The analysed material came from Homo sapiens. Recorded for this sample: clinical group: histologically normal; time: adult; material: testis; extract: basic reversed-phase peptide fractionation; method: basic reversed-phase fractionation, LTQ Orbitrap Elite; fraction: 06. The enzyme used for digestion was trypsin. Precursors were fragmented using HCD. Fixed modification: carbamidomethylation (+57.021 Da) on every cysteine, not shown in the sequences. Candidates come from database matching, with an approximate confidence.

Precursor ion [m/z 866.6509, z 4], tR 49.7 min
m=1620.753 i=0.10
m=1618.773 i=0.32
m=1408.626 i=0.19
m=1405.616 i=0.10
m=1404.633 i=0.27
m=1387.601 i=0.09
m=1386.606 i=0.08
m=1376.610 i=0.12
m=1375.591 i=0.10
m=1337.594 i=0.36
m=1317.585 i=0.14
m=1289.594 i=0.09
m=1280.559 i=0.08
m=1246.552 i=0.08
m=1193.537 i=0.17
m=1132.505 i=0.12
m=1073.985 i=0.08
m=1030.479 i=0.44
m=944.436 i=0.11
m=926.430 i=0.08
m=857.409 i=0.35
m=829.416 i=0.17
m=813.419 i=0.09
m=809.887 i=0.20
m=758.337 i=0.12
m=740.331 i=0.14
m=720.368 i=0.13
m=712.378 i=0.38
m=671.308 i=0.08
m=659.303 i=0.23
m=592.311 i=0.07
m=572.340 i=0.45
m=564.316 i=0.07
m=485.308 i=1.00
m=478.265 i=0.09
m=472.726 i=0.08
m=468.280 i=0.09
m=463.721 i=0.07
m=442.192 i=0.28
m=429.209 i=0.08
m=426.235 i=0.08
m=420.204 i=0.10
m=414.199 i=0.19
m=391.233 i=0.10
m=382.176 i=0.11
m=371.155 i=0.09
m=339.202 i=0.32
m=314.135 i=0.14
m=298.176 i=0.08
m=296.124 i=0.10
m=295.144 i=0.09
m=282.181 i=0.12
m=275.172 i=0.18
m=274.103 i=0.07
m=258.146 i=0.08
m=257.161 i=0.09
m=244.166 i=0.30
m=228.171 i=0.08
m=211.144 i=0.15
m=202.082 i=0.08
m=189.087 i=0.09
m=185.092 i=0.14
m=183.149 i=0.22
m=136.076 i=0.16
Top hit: DRGPGTSSVSTSNASPSEGAPLAGSYGCTPHSFPK (confident)
Formula: C145H223N43O54S
Order not shown by the fragments: D1-S7, T11-S12, P16-A20, P21-L22, G27-C28, P30-H31, P34-K35
Assignments: y2 (244.17), y3 (391.23), y4 (478.27), y6 (712.38), y7 (813.42), y9 (1030.48), y10 (1193.54), y11 (1280.56), y12 (1337.59), y13 (1408.63), y15 (1618.77), y15 2+ (809.89), y21 2+ (1073.99), b7 (671.31), b8 (758.34), b9 (857.41), b9 2+ (429.21), b10 (944.44), b10 2+ (472.73), b12 (1132.51), b13 (1246.55), b14 (1317.59), b14 2+ (659.30), b15 (1404.63), b29 2+ (1376.61), b8-H2O (740.33), b8-NH3 2+ (371.16), b9-H2O 2+ (420.20), b10-H2O (926.43), b10-H2O 2+ (463.72), b15-H2O (1386.61), b15-NH3 (1387.60), a9 (829.42), int(PL-CO) (183.15), int(SP) (185.09), int(TS) (189.09), int(SN) (202.08), int(PL) (211.14), int(SEG) (274.10), int(APL) (282.18), int(PSE-H2O) (296.12), int(PSE) (314.14), int(GAPL) (339.20), int(PLAGS) (426.24), int(PSEGA) (442.19), immonium Y (136.08)